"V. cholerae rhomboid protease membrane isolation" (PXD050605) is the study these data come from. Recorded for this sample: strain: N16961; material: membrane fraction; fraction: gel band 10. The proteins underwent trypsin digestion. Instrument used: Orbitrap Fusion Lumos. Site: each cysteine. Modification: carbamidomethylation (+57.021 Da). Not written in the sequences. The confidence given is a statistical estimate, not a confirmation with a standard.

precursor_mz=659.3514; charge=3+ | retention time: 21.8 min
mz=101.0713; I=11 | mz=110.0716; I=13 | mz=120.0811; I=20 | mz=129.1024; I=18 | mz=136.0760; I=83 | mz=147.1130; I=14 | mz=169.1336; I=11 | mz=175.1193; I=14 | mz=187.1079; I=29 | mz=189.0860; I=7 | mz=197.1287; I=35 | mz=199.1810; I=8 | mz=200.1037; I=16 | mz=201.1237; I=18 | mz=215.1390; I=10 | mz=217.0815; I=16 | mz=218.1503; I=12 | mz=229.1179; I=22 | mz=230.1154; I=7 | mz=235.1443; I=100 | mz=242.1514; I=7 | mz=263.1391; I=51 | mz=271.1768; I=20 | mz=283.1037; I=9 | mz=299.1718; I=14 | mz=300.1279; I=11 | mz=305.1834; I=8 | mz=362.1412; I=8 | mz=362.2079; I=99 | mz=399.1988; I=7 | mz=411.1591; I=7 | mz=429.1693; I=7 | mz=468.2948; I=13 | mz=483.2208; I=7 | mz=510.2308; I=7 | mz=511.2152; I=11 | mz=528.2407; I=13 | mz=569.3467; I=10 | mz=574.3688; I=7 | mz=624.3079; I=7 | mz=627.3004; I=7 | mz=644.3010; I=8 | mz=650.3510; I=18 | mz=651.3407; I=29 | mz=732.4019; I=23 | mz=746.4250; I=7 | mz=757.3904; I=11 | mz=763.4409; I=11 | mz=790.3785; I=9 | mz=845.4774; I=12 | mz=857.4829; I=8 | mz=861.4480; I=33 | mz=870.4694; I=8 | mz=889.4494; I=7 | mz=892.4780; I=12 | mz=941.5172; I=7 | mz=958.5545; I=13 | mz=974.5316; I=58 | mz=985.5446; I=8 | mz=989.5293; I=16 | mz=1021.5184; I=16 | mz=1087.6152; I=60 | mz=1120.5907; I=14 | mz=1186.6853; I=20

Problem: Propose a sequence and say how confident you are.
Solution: VYVEGNQVIIEYTHLAK, confident, 99%

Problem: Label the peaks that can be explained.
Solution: 101.07 is Q immonium; 110.07 is H immonium; 129.10 is y_1-18; 136.08 is Y immonium; 147.11 is y_1; 201.12 is y_2-17; 218.15 is y_2; 229.12 is internal VE; 235.14 is a_2; 263.14 is b_2; 362.21 is b_3; 399.20 is internal GNQV; 468.29 is y_4; 569.35 is y_5; 644.30 is b_6-18; 732.40 is y_6; 790.38 is b_7; 861.45 is y_7; 889.45 is b_8; 974.53 is y_8; 1087.62 is y_9; 1186.69 is y_10

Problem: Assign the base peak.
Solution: The ion at m/z 235.1443 is a_2, corresponding to the first 2 residues (VY), charge 1+, minus CO.